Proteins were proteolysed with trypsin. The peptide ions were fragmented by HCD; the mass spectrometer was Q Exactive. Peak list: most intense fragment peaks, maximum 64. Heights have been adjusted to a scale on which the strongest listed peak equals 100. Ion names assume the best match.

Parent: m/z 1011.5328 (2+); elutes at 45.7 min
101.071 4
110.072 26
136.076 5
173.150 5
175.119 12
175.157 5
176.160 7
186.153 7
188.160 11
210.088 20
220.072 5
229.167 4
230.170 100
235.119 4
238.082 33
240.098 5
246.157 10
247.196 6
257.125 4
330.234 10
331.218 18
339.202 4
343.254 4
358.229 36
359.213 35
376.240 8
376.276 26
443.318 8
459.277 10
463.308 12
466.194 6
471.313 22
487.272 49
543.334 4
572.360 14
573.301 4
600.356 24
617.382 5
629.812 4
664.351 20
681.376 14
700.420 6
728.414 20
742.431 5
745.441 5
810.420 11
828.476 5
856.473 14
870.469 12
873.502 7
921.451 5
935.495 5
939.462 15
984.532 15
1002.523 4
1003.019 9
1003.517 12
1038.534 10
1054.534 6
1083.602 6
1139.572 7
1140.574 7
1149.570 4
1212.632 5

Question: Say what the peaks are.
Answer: y_1 +K(tmt) (376.276), y_2 +S (463.308), y_3 +W(diox) (681.376), y_4 +E (810.420), y_5 +E (939.462), y_6 +V (1038.534), b_1 +(tmt)-E (359.213), b_2 +Q (487.272), b_3 +L (600.356), b_4 +Q (728.414), b_5 +Q (856.473), b_6 +Q (984.532), b_7 +V (1083.602), b_8 +E (1212.632), y_3-NH3 (664.351), y_5-H2O (921.451), y_7-NH3 (1149.570), a_1 (331.218), a_2 (459.277), a_3 (572.360), a_4 (700.420), a_5 (828.476), parent-H2O++ (1002.523), parent-NH3++ (1003.019), int(QQ) (257.125), imm. Q (101.071), tag ion (230.170), parent-NH3++ isotope (1003.517)

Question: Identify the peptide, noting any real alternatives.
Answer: {"(tmt)-EQLQQQVEEW(diox)SK(tmt)": "90%"}

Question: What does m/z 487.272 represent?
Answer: Assignment for m/z 487.272: b_2, i.e. the first 2 residues (EQ), charge 1+.

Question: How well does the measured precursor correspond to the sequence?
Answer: m/z calculated: 1011.5308. Resulting error: +1.9 ppm.

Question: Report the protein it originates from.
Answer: Transport and Golgi organization protein 1 homolog (Mia3, Q8BI84), residues 1388 to 1399.

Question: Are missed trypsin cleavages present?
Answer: Count: 0.